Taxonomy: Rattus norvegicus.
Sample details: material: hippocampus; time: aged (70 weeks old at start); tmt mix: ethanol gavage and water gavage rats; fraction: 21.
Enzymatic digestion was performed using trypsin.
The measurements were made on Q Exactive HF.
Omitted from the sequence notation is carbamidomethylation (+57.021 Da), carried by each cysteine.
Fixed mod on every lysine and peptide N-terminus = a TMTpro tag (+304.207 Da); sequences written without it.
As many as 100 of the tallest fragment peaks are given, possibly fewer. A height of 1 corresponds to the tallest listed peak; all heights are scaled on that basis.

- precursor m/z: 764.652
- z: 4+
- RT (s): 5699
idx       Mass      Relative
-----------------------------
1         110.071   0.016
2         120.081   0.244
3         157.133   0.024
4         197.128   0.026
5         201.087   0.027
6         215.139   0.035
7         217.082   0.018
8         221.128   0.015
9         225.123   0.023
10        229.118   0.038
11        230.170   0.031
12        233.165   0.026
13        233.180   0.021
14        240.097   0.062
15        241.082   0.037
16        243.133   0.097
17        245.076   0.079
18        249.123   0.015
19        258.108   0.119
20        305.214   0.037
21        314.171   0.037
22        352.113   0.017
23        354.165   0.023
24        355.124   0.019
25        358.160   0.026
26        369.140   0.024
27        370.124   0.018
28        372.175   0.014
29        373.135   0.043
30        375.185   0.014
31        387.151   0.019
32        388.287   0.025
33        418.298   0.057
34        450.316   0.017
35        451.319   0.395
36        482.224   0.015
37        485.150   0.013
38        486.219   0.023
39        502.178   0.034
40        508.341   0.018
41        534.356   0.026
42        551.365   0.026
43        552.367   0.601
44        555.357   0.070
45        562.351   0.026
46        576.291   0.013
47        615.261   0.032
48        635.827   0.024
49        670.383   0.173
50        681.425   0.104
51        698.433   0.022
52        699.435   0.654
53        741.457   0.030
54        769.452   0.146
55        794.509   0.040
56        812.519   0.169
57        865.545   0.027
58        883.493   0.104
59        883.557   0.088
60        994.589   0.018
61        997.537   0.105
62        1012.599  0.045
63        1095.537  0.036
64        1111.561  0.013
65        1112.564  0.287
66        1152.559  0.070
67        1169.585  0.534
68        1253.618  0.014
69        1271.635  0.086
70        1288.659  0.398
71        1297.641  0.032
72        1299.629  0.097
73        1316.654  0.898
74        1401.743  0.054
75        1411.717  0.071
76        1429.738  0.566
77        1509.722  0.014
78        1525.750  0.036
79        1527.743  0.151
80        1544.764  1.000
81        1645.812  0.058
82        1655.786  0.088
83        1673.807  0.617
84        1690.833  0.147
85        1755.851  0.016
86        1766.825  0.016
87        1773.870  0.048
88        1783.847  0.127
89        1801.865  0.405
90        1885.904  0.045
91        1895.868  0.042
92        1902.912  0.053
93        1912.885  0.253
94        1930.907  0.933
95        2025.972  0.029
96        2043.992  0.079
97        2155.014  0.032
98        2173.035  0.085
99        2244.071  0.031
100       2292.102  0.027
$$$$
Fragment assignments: {"110.071": "H immonium", "120.081": "F immonium", "201.087": "int(EA)", "215.139": "int(EL-CO)", "217.082": "int(DE-CO)", "221.128": "int(FT-CO)", "225.123": "int(EL-H2O)", "229.118": "int(LD)", "240.097": "int(EQ-H2O)", "243.133": "int(EL)", "245.076": "int(DE)", "249.123": "int(FT)", "258.108": "int(EQ)", "305.214": "tag ion", "314.171": "int(LEA)", "354.165": "int(ELE-H2O)", "355.124": "int(DEQ-H2O)", "358.160": "int(LDE)", "369.140": "int(EQE-H2O)", "372.175": "int(ELE)", "373.135": "int(DEQ)", "387.151": "int(EQE)", "418.298": "b1", "451.319": "y1", "486.219": "int(LDEQ)", "502.178": "int(DEQE)", "534.356": "y2-H2O", "552.367": "y2", "555.357": "b2", "576.291": "b8-H2O^2", "670.383": "b3", "681.425": "y3-H2O", "699.435": "y3", "741.457": "a4", "769.452": "b4", "794.509": "y4-H2O", "812.519": "y4", "865.545": "y5-H2O", "883.493": "b5", "883.557": "y5", "994.589": "y6-H2O", "997.537": "b6", "1012.599": "y6", "1095.537": "b7-NH3", "1112.564": "b7", "1152.559": "b8-NH3", "1169.585": "b8", "1288.659": "a9", "1299.629": "b9-NH3", "1316.654": "b9", "1401.743": "a10", "1411.717": "b10-H2O", "1429.738": "b10", "1527.743": "b11-NH3", "1544.764": "b11", "1645.812": "a12", "1655.786": "b12-H2O", "1673.807": "b12", "1773.870": "a13", "1783.847": "b13-H2O", "1801.865": "b13", "1902.912": "a14", "1912.885": "b14-H2O", "1930.907": "b14", "2025.972": "b15-H2O", "2043.992": "b15", "2155.014": "b16-H2O", "2173.035": "b16", "2244.071": "b17"}
Sequence: LHDVNNDGFLDEQELEALFTK, 99%
Calculated mass: 3054.5795 Da | Share of listed intensity explained: 92% | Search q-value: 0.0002 | Protein match: Nucleobindin-2 (Nucb2, Q9JI85) | Residues: 252-272 | Protein's organism: Rattus norvegicus